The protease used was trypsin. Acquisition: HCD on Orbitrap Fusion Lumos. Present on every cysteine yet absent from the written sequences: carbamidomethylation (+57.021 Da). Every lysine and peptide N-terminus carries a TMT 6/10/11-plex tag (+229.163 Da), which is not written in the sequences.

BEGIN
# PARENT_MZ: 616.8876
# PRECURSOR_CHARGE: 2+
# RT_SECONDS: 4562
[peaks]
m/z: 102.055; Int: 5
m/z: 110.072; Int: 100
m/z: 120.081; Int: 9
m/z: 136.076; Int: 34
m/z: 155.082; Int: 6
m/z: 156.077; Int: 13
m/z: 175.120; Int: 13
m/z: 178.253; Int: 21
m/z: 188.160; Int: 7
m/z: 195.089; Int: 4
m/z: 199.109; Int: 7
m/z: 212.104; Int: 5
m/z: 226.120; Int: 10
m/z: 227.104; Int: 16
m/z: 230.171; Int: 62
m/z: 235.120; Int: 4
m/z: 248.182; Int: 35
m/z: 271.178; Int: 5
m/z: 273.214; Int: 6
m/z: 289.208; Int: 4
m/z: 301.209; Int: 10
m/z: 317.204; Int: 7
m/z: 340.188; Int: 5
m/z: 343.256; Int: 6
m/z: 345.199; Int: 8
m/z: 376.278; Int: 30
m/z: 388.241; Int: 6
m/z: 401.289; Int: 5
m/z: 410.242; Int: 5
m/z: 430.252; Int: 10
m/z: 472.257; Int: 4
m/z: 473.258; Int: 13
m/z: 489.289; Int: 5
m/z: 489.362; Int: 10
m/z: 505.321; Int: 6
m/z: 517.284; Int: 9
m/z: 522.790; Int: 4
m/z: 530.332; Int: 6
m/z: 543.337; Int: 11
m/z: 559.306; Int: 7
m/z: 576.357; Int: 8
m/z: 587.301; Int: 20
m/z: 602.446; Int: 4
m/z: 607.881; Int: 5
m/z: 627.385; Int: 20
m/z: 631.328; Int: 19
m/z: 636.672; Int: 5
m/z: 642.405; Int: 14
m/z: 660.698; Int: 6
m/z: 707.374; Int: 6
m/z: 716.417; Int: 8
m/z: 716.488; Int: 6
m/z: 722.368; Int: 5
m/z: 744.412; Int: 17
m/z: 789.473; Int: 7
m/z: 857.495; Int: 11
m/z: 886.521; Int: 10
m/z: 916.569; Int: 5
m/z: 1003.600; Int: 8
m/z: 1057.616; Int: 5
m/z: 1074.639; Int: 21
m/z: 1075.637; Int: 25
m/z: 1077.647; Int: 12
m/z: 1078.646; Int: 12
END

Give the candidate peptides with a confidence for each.
* SAENLLK (99%)

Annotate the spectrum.
376.278 (y1 +K); 489.362 (y2 +L); 602.446 (y3 +L); 716.488 (y4 +N); 916.569 (y6 +AE); 317.204 (b1 +S); 388.241 (b2 +A); 517.284 (b3 +E); 631.328 (b4 +N); 744.412 (b5 +L); 857.495 (b6 +L); 289.208 (a1); 489.289 (a3); 716.417 (a5); 607.881 (precursor-H2O^2); 102.055 (immonium E); 230.171 (whole tag)

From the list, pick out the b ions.
b1, b2, b3, b4, b5 and b6.

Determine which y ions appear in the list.
y1, y2, y3, y4 and y6.